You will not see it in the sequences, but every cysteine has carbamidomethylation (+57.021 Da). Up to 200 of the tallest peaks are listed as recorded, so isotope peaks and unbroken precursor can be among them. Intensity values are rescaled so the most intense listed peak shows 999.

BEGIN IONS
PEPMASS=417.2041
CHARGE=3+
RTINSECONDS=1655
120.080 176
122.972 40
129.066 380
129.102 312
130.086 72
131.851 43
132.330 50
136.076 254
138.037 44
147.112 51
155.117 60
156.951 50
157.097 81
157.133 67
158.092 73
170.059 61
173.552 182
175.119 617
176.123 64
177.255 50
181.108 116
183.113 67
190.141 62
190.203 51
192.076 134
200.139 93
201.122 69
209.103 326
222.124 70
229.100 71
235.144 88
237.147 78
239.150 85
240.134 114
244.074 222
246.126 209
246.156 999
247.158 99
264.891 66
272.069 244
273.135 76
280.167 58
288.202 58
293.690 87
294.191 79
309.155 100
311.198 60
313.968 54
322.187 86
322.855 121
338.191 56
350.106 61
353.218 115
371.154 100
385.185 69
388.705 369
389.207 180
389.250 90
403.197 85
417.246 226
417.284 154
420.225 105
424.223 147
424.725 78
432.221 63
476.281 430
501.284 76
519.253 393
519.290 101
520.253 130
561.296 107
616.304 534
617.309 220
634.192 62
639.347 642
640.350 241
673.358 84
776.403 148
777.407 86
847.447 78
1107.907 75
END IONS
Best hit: ECIAHYSTLR, 0.99
Modified residues: only the fixed ones; Molecular formula: C53H84N16O17S; Precursor error: -1.3 ppm; Matched intensity: 32%; Neutral mass: 1248.590 Da
Labelled peaks:
y1	175.119
y2	288.202
y3	389.250
y4	476.281
y5	639.347
y6	776.403
y6++	388.705
y7	847.447
y7++	424.223
y1-NH3	158.092
b2-H2O	272.069
int(IAH)	322.187
Y immonium	136.076
y1 isotope	176.123
y6++ isotope	389.207
y7++ isotope	424.725
y5 isotope	640.350
y6 isotope	777.407

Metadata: Protease: trypsin. Instrument for these spectra: Orbitrap Fusion.